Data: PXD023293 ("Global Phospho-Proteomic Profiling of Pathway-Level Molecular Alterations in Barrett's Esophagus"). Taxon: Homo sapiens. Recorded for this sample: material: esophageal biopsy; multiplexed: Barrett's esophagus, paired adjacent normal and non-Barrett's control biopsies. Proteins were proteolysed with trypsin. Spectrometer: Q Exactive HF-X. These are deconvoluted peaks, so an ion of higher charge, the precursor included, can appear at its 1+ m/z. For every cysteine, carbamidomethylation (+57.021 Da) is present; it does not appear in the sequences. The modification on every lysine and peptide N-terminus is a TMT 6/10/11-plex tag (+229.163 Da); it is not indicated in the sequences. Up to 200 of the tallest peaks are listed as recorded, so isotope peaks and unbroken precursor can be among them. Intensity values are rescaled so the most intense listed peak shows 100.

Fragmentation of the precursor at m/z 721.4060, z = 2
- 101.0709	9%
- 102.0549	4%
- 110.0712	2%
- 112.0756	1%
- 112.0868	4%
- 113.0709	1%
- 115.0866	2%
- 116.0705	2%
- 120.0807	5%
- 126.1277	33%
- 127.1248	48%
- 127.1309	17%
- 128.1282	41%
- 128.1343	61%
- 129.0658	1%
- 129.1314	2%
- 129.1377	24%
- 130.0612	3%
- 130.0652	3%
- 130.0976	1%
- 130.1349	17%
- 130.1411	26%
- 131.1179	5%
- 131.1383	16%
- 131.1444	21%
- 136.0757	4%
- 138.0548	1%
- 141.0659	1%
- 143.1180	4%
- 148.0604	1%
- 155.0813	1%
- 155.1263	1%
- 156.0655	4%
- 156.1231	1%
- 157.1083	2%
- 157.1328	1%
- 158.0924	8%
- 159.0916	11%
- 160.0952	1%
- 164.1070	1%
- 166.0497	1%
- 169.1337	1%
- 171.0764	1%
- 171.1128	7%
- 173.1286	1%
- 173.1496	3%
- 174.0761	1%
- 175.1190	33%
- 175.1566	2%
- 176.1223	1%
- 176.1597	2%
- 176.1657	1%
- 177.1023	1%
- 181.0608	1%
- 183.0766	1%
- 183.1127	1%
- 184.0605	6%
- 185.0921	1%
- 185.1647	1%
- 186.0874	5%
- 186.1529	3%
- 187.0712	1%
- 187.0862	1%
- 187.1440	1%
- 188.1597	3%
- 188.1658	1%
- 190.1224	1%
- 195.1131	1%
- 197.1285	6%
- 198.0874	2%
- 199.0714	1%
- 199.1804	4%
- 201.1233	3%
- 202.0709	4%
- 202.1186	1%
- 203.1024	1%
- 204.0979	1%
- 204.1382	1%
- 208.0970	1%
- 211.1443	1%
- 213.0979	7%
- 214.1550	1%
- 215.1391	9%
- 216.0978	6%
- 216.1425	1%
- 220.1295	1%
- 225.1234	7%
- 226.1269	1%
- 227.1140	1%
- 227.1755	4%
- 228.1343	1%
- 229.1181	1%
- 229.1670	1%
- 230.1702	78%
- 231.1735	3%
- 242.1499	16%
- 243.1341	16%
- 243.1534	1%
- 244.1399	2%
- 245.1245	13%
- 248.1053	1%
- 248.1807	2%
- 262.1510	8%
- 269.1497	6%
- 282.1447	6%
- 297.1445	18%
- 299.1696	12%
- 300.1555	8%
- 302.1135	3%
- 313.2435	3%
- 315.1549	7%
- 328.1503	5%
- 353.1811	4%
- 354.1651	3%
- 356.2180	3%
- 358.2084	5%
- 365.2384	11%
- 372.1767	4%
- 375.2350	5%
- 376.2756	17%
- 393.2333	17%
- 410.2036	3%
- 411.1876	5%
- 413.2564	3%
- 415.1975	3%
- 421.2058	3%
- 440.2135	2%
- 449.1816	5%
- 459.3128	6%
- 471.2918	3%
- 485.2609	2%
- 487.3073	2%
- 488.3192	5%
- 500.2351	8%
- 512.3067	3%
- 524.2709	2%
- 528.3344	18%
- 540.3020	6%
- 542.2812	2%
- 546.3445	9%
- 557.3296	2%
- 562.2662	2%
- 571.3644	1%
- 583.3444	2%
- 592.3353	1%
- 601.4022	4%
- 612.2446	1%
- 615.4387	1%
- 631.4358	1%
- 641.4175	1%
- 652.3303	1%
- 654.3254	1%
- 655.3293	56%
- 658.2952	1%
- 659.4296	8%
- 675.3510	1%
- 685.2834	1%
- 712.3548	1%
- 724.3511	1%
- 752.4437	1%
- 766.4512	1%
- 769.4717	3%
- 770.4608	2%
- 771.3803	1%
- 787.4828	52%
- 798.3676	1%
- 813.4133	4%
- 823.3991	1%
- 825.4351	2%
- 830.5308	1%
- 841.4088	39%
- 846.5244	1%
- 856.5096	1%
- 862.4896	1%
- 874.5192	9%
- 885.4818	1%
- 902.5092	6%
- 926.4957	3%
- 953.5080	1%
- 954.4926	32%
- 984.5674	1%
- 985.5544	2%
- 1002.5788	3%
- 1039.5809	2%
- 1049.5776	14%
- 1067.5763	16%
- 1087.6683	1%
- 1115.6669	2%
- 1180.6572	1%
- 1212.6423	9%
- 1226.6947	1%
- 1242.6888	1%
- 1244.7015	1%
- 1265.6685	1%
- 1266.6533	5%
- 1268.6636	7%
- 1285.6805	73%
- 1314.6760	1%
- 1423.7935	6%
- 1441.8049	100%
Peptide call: YFDWILISR (99%)
Modified residues: only the fixed ones
Chemical formula: C68[13C]4H105N14[15N]O16
Explained intensity: 64%
Order taken from the database: none
Fragment ions:
- 112.0868: imm. R-NH3
- 120.0807: imm. F
- 126.1277: tag reporter
- 127.1248: tag reporter
- 127.1309: tag reporter
- 128.1282: tag reporter
- 128.1343: tag reporter
- 129.1314: tag reporter
- 129.1377: tag reporter
- 130.1349: tag reporter
- 130.1411: tag reporter
- 131.1383: tag reporter
- 131.1444: tag reporter
- 136.0757: imm. Y
- 157.1083: y1-H2O
- 158.0924: y1-NH3
- 159.0916: imm. W
- 160.0952: imm. W M+1
- 175.1190: y1
- 176.1223: y1 M+1
- 230.1702: tag ion
- 231.1735: tag ion M+1
- 244.1399: y2-H2O
- 245.1245: y2-NH3
- 262.1510: y2
- 358.2084: y3-NH3
- 365.2384: a1
- 375.2350: y3
- 393.2333: b1
- 413.2564: internal-WIL
- 415.1975: internal-DWI
- 449.1816: internal-FDW
- 471.2918: y4-NH3
- 488.3192: y4
- 512.3067: a2
- 540.3020: b2
- 562.2662: internal-FDWI
- 601.4022: y5
- 655.3293: b3
- 769.4717: y6-H2O
- 770.4608: y6-NH3
- 787.4828: y6
- 813.4133: a4
- 823.3991: b4-H2O
- 841.4088: b4
- 885.4818: y7-NH3
- 902.5092: y7
- 926.4957: a5
- 954.4926: b5
- 1039.5809: a6
- 1049.5776: y8
- 1067.5763: b6
- 1180.6572: b7
- 1441.8049: p